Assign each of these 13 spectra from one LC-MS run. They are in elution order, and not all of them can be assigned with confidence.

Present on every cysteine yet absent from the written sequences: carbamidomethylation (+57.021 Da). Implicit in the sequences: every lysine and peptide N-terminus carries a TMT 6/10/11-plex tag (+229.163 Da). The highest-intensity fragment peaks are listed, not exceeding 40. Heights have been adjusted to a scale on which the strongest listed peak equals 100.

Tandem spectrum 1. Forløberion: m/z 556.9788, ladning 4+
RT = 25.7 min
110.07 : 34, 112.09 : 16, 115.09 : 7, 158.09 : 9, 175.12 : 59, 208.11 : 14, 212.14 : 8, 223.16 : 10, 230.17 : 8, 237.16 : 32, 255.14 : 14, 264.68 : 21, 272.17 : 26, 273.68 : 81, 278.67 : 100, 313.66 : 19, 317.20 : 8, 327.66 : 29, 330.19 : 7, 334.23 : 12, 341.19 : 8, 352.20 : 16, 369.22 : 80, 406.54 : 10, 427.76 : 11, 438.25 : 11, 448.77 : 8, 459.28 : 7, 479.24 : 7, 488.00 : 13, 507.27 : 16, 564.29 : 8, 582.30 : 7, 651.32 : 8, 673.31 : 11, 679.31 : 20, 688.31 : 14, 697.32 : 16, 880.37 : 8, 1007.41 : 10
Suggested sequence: SRT[+79.9663]PSRHSCS[+79.9663]GSS[+79.9663]PPR
P(correct): 40%
Lower-ranked matches: SRT[+79.9663]PSRHS[+79.9663]CSGSS[+79.9663]PPR 40%
Fragment assignments for the first candidate:
110.07	Imm-H
112.09	Imm-R-NH3
158.09	y1-NH3
175.12	y1
230.17	whole tag
237.16	b2^2+
255.14	y2-NH3
272.17	y2
278.67	b3-H3PO4^2+
317.20	b1
327.66	b3^2+
341.19	internal PSR
352.20	y3-NH3
369.22	y3
438.25	y4-H3PO4
448.77	b6-H3PO4^2+
582.30	y6-H3PO4

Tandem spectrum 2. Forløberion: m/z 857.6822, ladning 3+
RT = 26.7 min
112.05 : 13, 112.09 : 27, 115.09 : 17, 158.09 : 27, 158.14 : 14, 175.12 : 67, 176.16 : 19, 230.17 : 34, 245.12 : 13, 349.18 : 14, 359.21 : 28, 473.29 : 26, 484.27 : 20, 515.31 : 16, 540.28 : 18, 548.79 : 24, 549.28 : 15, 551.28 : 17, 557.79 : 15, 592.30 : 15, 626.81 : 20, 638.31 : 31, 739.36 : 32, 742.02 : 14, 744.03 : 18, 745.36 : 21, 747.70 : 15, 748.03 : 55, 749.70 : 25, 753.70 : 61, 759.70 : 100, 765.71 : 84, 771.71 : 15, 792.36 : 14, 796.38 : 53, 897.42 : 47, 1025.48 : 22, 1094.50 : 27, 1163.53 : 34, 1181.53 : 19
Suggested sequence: ERS[+79.9663]RTGS[+79.9663]ESS[+79.9663]QTGTSTTSSR
P(correct): 35%
Lower-ranked matches: ERS[+79.9663]RT[+79.9663]GSESS[+79.9663]QTGTSTTSSR 20%; ERSRT[+79.9663]GS[+79.9663]ESS[+79.9663]QTGTSTTSSR 15%
Fragment assignments for the first candidate:
112.09	Imm-R-NH3
158.09	y1-NH3
175.12	y1
230.17	whole tag
245.12	y2-NH3
349.18	y3
359.21	b1
515.31	b2
551.28	y5
638.31	y6
739.36	y7
796.38	y8
897.42	y9
1025.48	y10
1094.50	y11-H3PO4
1181.53	y12-H3PO4

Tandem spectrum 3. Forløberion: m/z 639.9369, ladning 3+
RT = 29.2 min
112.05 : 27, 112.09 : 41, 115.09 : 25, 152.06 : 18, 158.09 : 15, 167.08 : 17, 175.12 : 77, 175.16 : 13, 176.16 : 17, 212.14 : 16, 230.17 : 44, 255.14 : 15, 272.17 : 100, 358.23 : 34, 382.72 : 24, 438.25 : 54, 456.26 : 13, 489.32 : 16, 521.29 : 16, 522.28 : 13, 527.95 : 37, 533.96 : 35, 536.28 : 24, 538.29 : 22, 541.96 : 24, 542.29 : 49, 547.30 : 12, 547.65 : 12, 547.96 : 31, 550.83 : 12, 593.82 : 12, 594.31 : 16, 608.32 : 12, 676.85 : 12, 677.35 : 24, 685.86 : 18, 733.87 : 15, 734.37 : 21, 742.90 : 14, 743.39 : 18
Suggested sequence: QYSRQS[+79.9663]RS[+79.9663]PS[+79.9663]PR
P(correct): 75%
Lower-ranked matches: QYS[+79.9663]RQSRS[+79.9663]PS[+79.9663]PR 10%
Fragment assignments for the first candidate:
112.09	Imm-R-NH3
158.09	y1-NH3
175.12	y1
230.17	whole tag
255.14	y2-NH3
272.17	y2
358.23	b1
382.72	b4^2+
438.25	y4-H3PO4
521.29	b2
608.32	b3

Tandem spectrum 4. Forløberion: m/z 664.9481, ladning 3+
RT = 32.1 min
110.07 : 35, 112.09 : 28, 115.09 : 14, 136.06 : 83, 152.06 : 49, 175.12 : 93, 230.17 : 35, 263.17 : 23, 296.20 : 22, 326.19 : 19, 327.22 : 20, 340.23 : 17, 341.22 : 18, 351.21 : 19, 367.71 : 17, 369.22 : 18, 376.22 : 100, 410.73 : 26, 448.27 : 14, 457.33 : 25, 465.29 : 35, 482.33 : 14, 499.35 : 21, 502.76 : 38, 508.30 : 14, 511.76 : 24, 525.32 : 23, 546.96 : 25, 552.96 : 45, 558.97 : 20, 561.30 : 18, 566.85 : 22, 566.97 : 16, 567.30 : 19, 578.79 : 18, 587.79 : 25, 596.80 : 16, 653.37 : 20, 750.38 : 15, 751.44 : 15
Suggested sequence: IRHDS[+79.9663]SDT[+79.9663]S[+79.9663]PPRR
P(correct): 50%
Lower-ranked matches: IRHDSS[+79.9663]DT[+79.9663]S[+79.9663]PPRR 15%; IRHDS[+79.9663]S[+79.9663]DTS[+79.9663]PPRR 5%
Fragment assignments for the first candidate:
110.07	Imm-H
112.09	Imm-R-NH3
175.12	y1
230.17	whole tag
263.17	y4^2+
351.21	internal PPR
367.71	b4-NH3^2+
376.22	b4^2+
410.73	b5-H3PO4^2+
482.33	b2-NH3
499.35	b2
508.30	y4-NH3
511.76	b7-H3PO4^2+
525.32	y4
751.44	b4

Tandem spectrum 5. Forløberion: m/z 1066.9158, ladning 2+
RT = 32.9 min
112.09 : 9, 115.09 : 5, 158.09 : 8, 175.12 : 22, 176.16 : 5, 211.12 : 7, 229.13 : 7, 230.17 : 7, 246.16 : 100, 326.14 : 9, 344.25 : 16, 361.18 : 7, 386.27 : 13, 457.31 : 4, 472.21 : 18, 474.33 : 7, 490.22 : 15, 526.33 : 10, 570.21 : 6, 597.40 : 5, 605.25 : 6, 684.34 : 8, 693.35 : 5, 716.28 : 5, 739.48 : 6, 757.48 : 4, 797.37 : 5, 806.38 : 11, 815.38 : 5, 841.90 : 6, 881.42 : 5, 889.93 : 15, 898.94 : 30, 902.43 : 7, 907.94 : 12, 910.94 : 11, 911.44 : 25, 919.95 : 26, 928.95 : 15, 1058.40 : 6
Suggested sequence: RAS[+79.9663]VRGS[+79.9663]S[+79.9663]EEDEDAR
P(correct): 90%
Modified residues: phosphorylation on S3, phosphorylation on S7 and phosphorylation on S8
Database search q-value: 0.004
Fragment assignments:
112.09	Imm-R-NH3
158.09	y1-NH3
175.12	y1
229.13	y2-NH3
230.17	whole tag
246.16	y2
361.18	y3
386.27	b1
457.31	b2
472.21	y4-H2O
490.22	y4
526.33	b3-H3PO4
605.25	y5
716.28	y6-H2O
1058.40	precursor-NH3^2+

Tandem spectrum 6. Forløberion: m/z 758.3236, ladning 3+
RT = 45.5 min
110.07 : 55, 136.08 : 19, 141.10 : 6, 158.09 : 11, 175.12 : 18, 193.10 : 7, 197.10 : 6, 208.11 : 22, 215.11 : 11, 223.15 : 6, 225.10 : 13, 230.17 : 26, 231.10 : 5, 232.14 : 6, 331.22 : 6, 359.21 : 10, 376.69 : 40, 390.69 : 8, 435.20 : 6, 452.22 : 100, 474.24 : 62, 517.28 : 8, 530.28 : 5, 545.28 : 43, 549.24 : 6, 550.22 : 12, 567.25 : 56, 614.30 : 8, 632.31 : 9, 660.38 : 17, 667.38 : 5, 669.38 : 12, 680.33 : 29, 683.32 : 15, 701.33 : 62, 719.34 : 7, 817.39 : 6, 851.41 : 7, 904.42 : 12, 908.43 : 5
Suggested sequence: EDASSPAGT[+79.9663]EDSHLN[+0.9840]GYGR
P(correct): 90%
Modified residues: phosphorylation on T9 and deamidation on N15
Fragment assignments:
110.07	Imm-H
136.08	Imm-Y
158.09	y1-NH3
175.12	y1
197.10	internal SH-CO
215.11	y2-NH3
225.10	internal SH
230.17	whole tag
232.14	y2
331.22	a1
359.21	b1
435.20	y4-NH3
452.22	y4
474.24	b2
517.28	a3
545.28	b3
550.22	y5-NH3
567.25	y5
614.30	b4-H2O
632.31	b4
680.33	y6
701.33	b5-H2O
719.34	b5
817.39	y7
904.42	y8

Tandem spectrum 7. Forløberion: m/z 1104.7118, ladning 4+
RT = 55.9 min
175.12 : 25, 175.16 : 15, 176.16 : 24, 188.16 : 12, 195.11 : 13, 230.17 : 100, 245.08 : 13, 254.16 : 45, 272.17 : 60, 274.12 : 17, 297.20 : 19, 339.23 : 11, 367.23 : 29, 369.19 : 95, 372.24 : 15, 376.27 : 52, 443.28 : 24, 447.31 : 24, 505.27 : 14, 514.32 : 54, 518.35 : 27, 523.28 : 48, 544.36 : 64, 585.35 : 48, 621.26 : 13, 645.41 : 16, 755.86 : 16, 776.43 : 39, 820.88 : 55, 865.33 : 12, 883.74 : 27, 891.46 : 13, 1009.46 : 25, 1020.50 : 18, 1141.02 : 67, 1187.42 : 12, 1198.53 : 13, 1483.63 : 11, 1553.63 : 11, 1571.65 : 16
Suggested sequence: HSS[+79.9663]PHQS[+79.9663]EDEEDPRN[+0.9840]GPLEEDGERYDEDEEAAK
P(correct): 70%
Lower-ranked matches: HSS[+79.9663]PHQS[+79.9663]EDEEDPRNGPLEEDGERYDEDEEAAK picked at isotope +1 10%; HS[+79.9663]SPHQS[+79.9663]EDEEDPRNGPLEEDGERYDEDEEAAK picked at isotope +1 5%
Fragment assignments for the first candidate:
230.17	whole tag
339.23	a1
367.23	b1
369.19	internal DPR
376.27	y1
447.31	y2
518.35	y3
523.28	b3-H3PO4
621.26	b3
776.43	y5
820.88	y12^2+
883.74	y21^3+
891.46	y6
1020.50	y7
1141.02	y18^2+
1198.53	y19^2+

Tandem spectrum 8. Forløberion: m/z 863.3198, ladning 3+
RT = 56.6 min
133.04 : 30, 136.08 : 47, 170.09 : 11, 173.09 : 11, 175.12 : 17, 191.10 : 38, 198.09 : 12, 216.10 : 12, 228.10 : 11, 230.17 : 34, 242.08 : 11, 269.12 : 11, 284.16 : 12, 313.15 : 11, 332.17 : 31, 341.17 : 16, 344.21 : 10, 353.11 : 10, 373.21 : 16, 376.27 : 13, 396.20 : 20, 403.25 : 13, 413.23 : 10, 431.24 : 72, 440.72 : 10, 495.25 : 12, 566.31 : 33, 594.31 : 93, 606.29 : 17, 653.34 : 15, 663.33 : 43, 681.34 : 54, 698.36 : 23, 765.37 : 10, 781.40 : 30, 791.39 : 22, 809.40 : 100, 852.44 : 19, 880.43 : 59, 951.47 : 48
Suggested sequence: GGSYSQAACS[+79.9663]DS[+79.9663]AQGSDVS[+79.9663]LTA
P(correct): 30%
Lower-ranked matches: GGSYSQAACS[+79.9663]DSAQGS[+79.9663]DVS[+79.9663]LTA 20%; GGSYSQAACSDS[+79.9663]AQGS[+79.9663]DVS[+79.9663]LTA 20%; GGSYSQAACS[+79.9663]DS[+79.9663]AQGS[+79.9663]DVSLTA 15%
Fragment assignments for the first candidate:
133.04	Imm-C(cam)
136.08	Imm-Y
173.09	y2-H2O
191.10	y2
198.09	internal SQ-H2O
216.10	internal SQ
230.17	whole tag
344.21	b2
373.21	y4-H3PO4
403.25	a3
413.23	b3-H2O
431.24	b3
566.31	a4
594.31	b4
653.34	a5
663.33	b5-H2O
681.34	b5
781.40	a6
791.39	b6-H2O
809.40	b6
852.44	a7
880.43	b7
951.47	b8

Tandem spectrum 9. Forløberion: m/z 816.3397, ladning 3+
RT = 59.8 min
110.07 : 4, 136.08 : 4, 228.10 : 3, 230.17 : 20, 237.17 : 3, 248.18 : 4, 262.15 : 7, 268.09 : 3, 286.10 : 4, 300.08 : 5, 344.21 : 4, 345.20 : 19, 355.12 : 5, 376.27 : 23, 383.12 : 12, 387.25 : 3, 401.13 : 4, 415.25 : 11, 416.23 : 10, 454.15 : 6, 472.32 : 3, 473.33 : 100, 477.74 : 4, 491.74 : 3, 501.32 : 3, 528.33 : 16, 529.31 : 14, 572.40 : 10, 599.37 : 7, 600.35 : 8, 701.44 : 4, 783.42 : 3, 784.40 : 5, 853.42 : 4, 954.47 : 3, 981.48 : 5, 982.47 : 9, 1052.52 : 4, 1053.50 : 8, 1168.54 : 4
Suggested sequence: NAIAS[+79.9663]DS[+79.9663]EADS[+79.9663]DTEVPK
P(correct): 35%
Lower-ranked matches: NAIASDS[+79.9663]EADS[+79.9663]DT[+79.9663]EVPK 30%; NAIAS[+79.9663]DSEADS[+79.9663]DT[+79.9663]EVPK 15%; NAIAS[+79.9663]DS[+79.9663]EADSDT[+79.9663]EVPK 10%
Fragment assignments for the first candidate:
230.17	whole tag
237.17	y2^2+
344.21	b1
376.27	y1
387.25	a2
415.25	b2
473.33	y2
528.33	b3
572.40	y3
599.37	b4
701.44	y4
783.42	b6-H3PO4

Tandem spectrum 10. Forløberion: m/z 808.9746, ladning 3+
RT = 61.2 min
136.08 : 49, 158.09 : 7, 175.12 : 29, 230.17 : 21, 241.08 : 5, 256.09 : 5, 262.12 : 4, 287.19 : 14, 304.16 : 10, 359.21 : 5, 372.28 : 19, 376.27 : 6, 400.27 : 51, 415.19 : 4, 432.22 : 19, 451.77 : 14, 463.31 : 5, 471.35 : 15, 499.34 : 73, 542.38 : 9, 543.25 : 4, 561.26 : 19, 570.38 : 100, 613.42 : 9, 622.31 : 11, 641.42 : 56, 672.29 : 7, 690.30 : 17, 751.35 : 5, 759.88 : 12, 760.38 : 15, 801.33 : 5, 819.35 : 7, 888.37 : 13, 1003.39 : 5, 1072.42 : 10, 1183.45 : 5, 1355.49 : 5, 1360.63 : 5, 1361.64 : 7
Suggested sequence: GLVAAYS[+79.9663]GES[+79.9663]DS[+79.9663]EEEQER
P(correct): 60%
Lower-ranked matches: GLVAAY[+79.9663]S[+79.9663]GESDS[+79.9663]EEEQER 20%; GLVAAY[+79.9663]SGES[+79.9663]DS[+79.9663]EEEQER 20%
Fragment assignments for the first candidate:
136.08	Imm-Y
158.09	y1-NH3
175.12	y1
230.17	whole tag
287.19	b1
304.16	y2
372.28	a2
400.27	b2
415.19	y3-NH3
432.22	y3
471.35	a3
499.34	b3
542.38	a4
543.25	y4-H2O
561.26	y4
570.38	b4
613.42	a5
641.42	b5
672.29	y5-H2O
690.30	y5
801.33	y6-H2O
819.35	y6
888.37	y7-H3PO4
1003.39	y8-H3PO4

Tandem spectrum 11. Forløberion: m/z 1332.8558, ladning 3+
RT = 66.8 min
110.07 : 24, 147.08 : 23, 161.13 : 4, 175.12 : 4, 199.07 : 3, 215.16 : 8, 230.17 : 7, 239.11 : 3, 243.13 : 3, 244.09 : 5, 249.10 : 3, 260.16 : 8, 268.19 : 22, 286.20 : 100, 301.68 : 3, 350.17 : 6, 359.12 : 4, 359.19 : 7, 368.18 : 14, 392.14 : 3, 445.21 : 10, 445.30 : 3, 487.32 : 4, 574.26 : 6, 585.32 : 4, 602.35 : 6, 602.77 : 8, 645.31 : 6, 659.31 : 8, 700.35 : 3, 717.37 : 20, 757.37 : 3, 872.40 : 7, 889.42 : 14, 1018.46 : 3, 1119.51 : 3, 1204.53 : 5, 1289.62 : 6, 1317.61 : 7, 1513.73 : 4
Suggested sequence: TRDDGDEEGLLT[+79.9663]HSEEELEHS[+79.9663]QDT[+79.9663]DADDGALQ
P(correct): 35%
Lower-ranked matches: TRDDGDEEGLLT[+79.9663]HS[+79.9663]EEELEHS[+79.9663]QDTDADDGALQ 25%; TRDDGDEEGLLT[+79.9663]HS[+79.9663]EEELEHSQDT[+79.9663]DADDGALQ 20%
Fragment assignments for the first candidate:
110.07	Imm-H
147.08	y1
230.17	whole tag
243.13	y2-NH3
244.09	internal QD
260.16	y2
301.68	b3^2+
359.12	internal ADDG
359.19	b4^2+
445.21	b6^2+
487.32	b2
574.26	b8^2+
585.32	b3-NH3
602.35	b3
602.77	b9^2+
659.31	b10^2+
700.35	b4-NH3
717.37	b4
757.37	b5-NH3
872.40	b6-NH3
889.42	b6
1018.46	b7
1204.53	b9
1289.62	a10
1317.61	b10
1513.73	b12-H3PO4

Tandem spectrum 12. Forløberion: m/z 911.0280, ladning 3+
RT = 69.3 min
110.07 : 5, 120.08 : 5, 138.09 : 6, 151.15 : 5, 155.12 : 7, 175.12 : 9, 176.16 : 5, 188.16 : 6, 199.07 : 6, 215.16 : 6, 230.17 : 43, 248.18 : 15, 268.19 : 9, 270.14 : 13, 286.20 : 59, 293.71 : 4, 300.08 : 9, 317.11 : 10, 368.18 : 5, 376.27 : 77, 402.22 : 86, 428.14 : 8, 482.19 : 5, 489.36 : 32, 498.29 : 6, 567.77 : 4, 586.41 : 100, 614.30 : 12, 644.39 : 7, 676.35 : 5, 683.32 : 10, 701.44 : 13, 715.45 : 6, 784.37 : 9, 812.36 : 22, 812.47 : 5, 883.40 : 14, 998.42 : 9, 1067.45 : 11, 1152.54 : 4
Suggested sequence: GDPDS[+79.9663]EADS[+79.9663]IDS[+79.9663]DQEDPLK
P(correct): 98%
Modified residues: phosphorylation on S5, phosphorylation on S9 and phosphorylation on S12
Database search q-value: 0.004
Fragment assignments:
230.17	whole tag
293.71	y3^2+
376.27	y1
402.22	b2
489.36	y2
586.41	y3
614.30	b4
683.32	b5-H3PO4
701.44	y4
812.36	b6-H3PO4
812.47	y5-H2O
883.40	b7-H3PO4
998.42	b8-H3PO4

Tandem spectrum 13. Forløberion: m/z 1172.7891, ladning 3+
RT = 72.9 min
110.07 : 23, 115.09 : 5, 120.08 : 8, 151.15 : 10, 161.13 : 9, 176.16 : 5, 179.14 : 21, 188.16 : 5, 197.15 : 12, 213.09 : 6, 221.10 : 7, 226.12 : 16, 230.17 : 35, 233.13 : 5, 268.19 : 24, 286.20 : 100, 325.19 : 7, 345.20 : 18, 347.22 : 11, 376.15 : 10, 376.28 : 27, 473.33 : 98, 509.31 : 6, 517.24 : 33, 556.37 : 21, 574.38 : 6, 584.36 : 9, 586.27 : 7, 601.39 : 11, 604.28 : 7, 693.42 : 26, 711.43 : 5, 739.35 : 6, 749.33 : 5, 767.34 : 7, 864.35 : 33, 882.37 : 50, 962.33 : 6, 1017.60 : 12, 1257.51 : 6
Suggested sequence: DGDSYDPYDFS[+79.9663]DT[+79.9663]EEEM[+15.9949]PQVHT[+79.9663]PK
P(correct): 80%
Lower-ranked matches: DGDSYDPY[+79.9663]DFS[+79.9663]DTEEEM[+15.9949]PQVHT[+79.9663]PK 5%
Fragment assignments for the first candidate:
110.07	Imm-H
120.08	Imm-F
213.09	internal DP
226.12	internal PQ
230.17	whole tag
325.19	internal PQV
345.20	b1
347.22	y4-H3PO4^2+
376.15	internal YDP
376.28	y1
473.33	y2
509.31	y7-H3PO4^2+
517.24	b3
556.37	y3-H3PO4
586.27	b4-H2O
604.28	b4
693.42	y4-H3PO4
739.35	a5
749.33	b5-H2O
767.34	b5
864.35	b6-H2O
882.37	b6
1017.60	y7-H3PO4
1257.51	b9

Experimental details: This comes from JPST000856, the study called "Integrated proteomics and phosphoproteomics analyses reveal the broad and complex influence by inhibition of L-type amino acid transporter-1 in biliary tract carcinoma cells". Species of origin: Homo sapiens. Sample details: strain: KKU-100; material: biliary tract cancer cells; extract: IMAC phosphopeptide enrichment. Proteolysis was carried out with trypsin. Instrument of acquisition: Q Exactive.